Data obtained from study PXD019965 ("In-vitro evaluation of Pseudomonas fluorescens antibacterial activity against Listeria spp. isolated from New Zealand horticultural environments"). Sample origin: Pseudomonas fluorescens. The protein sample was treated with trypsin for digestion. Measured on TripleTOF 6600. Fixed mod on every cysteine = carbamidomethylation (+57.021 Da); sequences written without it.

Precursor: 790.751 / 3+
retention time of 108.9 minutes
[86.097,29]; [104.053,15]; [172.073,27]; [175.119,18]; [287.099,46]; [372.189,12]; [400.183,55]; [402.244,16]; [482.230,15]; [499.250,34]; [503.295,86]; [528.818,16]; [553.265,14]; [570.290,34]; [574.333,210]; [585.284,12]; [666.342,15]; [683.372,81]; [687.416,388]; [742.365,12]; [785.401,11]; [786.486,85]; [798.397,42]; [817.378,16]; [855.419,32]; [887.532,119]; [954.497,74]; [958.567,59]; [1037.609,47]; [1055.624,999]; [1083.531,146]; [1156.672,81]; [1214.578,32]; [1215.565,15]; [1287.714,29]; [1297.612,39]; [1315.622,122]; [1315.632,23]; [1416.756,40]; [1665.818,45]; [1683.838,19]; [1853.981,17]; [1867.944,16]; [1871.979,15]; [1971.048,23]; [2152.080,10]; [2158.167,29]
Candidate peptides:
1. NGDIVALDGVEMTPATVLATLNR	0.99
Modified residues: none; Calculated monoisotopic mass: 2369.2261 Da; Cleavages seen: 20 of 22; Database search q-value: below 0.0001; Protein match: Argininosuccinate synthase (argG, Q3K7K0); Species: Pseudomonas fluorescens; Measured neutral mass: 2369.231 Da
Peak identities: imm(L/I) 86.097 | imm(M) 104.053 | b2 172.073 | y1 175.119 | b3 287.099 | a4 372.189 | b4 400.183 | y3 402.244 | b5-17 482.230 | b5 499.250 | y4 503.295 | b6-17 553.265 | b6 570.290 | y5 574.333 | b7-17 666.342 | b7 683.372 | y6 687.416 | y7 786.486 | b8 798.397 | b9 855.419 | y8 887.532 | b10 954.497 | y9 958.567 | y10-18 1037.609 | y10 1055.624 | b11 1083.531 | y11 1156.672 | b12 1214.578 | y12 1287.714 | b13-18 1297.612 | b13 1315.622 | y13 1416.756 | b17-18 1665.818 | b17 1683.838 | y18-18 1853.981 | b19 1867.944 | y18 1871.979 | y19 1971.048